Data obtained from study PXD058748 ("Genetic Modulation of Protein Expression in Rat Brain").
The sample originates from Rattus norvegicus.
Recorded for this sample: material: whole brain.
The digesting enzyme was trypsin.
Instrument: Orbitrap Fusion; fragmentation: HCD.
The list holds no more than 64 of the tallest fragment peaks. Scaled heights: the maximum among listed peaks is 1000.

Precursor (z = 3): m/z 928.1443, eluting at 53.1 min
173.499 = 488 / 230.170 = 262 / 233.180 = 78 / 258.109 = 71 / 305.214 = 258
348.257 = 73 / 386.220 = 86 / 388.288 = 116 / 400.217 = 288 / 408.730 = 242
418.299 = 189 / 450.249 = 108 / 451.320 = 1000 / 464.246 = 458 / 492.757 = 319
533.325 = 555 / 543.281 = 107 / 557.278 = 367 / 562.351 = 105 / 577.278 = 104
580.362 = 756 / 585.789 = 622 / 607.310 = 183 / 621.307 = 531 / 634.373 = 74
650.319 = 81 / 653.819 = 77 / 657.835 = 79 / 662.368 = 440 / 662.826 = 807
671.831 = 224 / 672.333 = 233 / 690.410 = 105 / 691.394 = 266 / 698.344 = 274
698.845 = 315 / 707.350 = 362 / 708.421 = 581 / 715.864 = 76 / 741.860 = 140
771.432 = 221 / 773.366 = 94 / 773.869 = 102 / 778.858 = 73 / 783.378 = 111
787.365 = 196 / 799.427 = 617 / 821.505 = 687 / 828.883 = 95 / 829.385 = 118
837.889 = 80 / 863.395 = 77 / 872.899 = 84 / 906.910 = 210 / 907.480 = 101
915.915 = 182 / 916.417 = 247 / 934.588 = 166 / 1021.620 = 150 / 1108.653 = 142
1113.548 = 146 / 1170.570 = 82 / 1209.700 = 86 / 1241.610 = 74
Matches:
1. (tmtpro)-LDEHQGEGATAC(cam)TSSILQEK(tmtpro)	very strong, 99%
Molecular formula: C104[13C]14H194N28[15N]4O42S | Calculated mass: 2781.4100 Da | Precursor error: +0.4 ppm | Intensity explained: 82% | Source protein: Membrane-associated phosphatidylinositol transfer protein 3 (Pitpnm3, M0RDK4) | Neutral mass: 2781.411 Da
Ion assignments: 258.109 internal-QE | 305.214 whole tag | 400.217 b4++ | 418.299 b1 | 451.320 y1 | 464.246 b5++ | 492.757 b6++ | 533.325 b2 | 557.278 b7++ | 562.351 y2-H2O | 577.278 b8-NH3++ | 580.362 y2 | 585.789 b8++ | 621.307 b9++ | 634.373 a3 | 662.368 b3 | 662.826 b10-H2O++ | 671.831 b10++ | 672.333 b10++ isotope | 690.410 y3-H2O | 691.394 y3-NH3 | 698.344 b11-H2O++ | 698.845 b11-H2O++ isotope | 707.350 b11++ | 708.421 y3 | 771.432 a4 | 778.858 b12-NH3++ | 787.365 b12++ | 799.427 b4 | 821.505 y4 | 828.883 b13-H2O++ | 829.385 b13-H2O++ isotope | 837.889 b13++ | 872.899 b14-NH3++ | 915.915 b15-H2O++ | 916.417 b15-H2O++ isotope | 934.588 y5 | 1021.620 y6 | 1108.653 y7 | 1113.548 b7 | 1170.570 b8 | 1209.700 y8 | 1241.610 b9